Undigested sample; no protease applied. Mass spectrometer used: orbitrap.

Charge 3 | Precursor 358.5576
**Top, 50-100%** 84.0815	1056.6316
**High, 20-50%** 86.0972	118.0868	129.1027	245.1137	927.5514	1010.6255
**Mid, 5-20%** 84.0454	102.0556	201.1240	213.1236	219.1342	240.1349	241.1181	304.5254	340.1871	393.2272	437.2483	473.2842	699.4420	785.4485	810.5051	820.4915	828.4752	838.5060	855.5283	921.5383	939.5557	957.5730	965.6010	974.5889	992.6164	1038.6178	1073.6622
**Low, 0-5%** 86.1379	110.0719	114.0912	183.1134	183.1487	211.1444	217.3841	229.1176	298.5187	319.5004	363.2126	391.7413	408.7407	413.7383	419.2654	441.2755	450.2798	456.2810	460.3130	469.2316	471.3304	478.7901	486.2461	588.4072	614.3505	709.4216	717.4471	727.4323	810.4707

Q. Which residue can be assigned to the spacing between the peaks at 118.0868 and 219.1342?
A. With a residue mass of 101.0477, threonine (T) matches the gap of 101.0474.

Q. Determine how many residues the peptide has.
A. 9 residues.

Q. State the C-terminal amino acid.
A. Valine (V).

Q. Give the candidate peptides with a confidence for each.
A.
1. KEVEKKLTV: 99%

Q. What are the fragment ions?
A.
- 84.0454: imm(E-H2O)
- 84.0815: imm(K-NH3)
- 86.0972: imm(L/I)
- 102.0556: imm(E)
- 118.0868: y1
- 201.1240: y2-H2O
- 219.1342: y2
- 240.1349: b2-H2O
- 241.1181: b2-NH3
- 340.1871: b3-NH3
- 363.2126: b6-NH3++
- 419.2654: b7-H2O++
- 460.3130: y4
- 469.2316: b4-NH3
- 471.3304: int(KKLT)
- 473.2842: y8++
- 478.7901: b8++
- 588.4072: y5
- 614.3505: b5
- 699.4420: y6-H2O
- 717.4471: y6
- 838.5060: b7-NH3
- 855.5283: b7
- 927.5514: y8-H2O
- 939.5557: b8-NH3
- 1073.6622: precursor

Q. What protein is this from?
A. PSME3-interacting protein (PSME3IP1, Q9GZU8), residues 130 to 138.

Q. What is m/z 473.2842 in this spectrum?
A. m/z 473.2842: y8++, the last 8 residues (EVEKKLTV), charge 2+.

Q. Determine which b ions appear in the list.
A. b5, b7 and b8.